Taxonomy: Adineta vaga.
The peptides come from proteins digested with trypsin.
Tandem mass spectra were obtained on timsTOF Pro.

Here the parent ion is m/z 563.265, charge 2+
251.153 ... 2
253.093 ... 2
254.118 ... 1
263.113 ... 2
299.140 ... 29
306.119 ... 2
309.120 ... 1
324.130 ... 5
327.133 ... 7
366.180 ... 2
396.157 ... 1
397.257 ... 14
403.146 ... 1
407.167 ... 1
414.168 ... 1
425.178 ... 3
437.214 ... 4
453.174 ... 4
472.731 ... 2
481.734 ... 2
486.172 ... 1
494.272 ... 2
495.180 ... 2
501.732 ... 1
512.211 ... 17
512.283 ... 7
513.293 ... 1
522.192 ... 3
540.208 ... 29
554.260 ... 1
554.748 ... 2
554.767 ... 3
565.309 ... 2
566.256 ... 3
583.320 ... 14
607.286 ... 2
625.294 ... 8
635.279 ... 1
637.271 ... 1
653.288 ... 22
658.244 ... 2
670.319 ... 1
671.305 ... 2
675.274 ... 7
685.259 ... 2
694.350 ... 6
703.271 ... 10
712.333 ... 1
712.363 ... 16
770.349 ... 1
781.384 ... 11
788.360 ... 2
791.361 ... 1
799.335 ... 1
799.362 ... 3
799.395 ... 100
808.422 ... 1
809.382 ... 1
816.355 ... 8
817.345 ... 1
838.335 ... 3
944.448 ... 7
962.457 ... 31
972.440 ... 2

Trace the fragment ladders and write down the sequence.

The 2+ precursor at m/z 563.265 corresponds to a neutral mass of 1124.515 Da.

The y series is read from the C-terminus and starts from water plus a proton (19.018):
y? 397.257: +378.239 = a stretch that the mass alone does not identify
y? 512.283: +115.026 = D
y? 583.320: +71.037 = A
y? 712.363: +129.043 = E
y? 799.395: +87.032 = S
y? 962.457: +163.062 = Y
Gap between the last y ion and the whole peptide (MH+): 163.07 = Y

b-ion series, N-terminus onward, starting at 1.007 (a proton):
b2 327.133: +326.126 = a gap consistent with Y + Y
b3 414.168: +87.035 = S

These steps get as far as YYSEAD<gap 378.239>, leaving the gaps open.

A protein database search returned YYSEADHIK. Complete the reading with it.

378.239: HIK, 378.238 by calculation
Calculated mass 1124.514 Da; observed 1124.515 Da.

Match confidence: 99%
Identified fragments:
y(3) 397.257
y(4) 512.283
y(5) 583.320
y(6) 712.363
y(7) 799.395
y(8) 962.457
y(8) 2+ 481.734
b(2) 327.133
b(3) 414.168
y(4)-H2O 494.272
y(5)-H2O 565.309
y(6)-H2O 694.350
y(7)-H2O 781.384
y(8)-H2O 944.448
y(8)-H2O 2+ 472.731
b(2)-H2O 309.120
b(3)-H2O 396.157
a(2) 299.140
precursor-H2O 2+ 554.260
precursor-NH3 2+ 554.748
internal-HI 251.153
internal-DH 253.093
internal-ADH 324.130
internal-DHI 366.180
internal-SEAD 403.146
internal-ADHI 437.214
internal-EADH 453.174